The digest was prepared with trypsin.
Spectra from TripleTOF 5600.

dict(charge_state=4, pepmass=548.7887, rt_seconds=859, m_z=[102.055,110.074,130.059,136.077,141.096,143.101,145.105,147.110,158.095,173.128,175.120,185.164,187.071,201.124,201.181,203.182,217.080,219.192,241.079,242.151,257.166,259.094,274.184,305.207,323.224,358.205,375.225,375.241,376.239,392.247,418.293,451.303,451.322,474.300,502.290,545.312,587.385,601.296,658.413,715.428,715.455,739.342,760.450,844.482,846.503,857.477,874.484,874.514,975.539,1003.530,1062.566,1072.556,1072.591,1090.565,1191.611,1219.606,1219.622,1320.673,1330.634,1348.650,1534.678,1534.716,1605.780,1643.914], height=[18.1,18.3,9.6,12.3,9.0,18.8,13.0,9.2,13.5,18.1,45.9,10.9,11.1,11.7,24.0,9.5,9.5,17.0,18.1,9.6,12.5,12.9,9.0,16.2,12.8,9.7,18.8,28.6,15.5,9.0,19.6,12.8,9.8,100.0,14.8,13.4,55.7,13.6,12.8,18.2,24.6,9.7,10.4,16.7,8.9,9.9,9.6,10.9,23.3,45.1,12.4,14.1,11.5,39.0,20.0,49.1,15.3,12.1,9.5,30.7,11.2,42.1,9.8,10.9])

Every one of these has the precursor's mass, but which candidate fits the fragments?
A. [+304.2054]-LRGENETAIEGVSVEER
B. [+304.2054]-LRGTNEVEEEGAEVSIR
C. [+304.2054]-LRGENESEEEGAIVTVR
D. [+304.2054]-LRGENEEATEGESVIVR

Answer: C
Number of matched b and y ions: 5 for A, 6 for B, 17 for C and 6 for D.

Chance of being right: 99%
Labelled peaks: 102.06 is Imm-E, 158.10 is y1-NH3, 175.12 is y1, 187.07 is int. GE, 217.08 is int. ES, 257.17 is y2-NH3, 274.18 is y2, 358.21 is y3-NH3, 375.24 is y3, 418.29 is b1, 474.30 is y4, 587.39 is y5, 601.30 is b8-H2O 2+, 658.41 is y6, 715.46 is y7, 739.34 is b10 2+, 760.45 is b4, 844.48 is y8, 846.50 is a5, 857.48 is b5-NH3, 874.51 is b5, 975.54 is a6, 1003.53 is b6, 1072.56 is b7-H2O, 1090.57 is b7, 1191.61 is a8, 1219.62 is b8, 1330.63 is b9-H2O, 1348.65 is b9, 1534.72 is b11, 1605.78 is b12